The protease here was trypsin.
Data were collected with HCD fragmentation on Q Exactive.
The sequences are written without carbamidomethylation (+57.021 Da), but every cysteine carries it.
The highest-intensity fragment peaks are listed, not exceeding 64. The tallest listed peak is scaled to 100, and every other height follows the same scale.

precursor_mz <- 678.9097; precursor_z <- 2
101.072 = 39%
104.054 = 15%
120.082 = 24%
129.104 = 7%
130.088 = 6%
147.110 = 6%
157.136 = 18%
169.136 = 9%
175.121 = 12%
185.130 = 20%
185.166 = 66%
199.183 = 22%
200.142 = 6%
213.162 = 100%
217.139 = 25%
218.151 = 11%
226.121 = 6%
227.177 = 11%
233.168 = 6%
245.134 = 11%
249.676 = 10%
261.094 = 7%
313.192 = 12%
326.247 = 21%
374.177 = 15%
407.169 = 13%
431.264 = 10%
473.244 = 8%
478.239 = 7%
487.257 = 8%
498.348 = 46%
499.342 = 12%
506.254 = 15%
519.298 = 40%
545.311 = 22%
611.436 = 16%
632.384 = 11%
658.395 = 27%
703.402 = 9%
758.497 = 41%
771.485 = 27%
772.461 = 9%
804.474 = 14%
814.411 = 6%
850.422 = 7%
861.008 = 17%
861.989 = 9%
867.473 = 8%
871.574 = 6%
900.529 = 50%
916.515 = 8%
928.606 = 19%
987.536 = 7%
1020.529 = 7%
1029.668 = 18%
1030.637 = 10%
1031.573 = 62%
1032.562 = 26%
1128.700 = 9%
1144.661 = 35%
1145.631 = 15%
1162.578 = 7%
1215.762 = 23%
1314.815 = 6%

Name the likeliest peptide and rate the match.
VLIMELINNVAK
Conf.: 0.99

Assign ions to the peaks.
213.16 is b_2 | 185.17 is a_2 | 1031.57 is y_9 | 900.53 is y_8 | 1144.66 is y_10 | 771.49 is y_7 | 658.40 is y_6 | 545.31 is y_5 | 326.25 is b_3 | 374.18 is int. IME | 104.05 is imm(M) | 218.15 is y_2 | 431.26 is y_4 | 129.10 is y_1-H2O | 147.11 is y_1 | 200.14 is y_2-H2O | 130.09 is y_1-NH3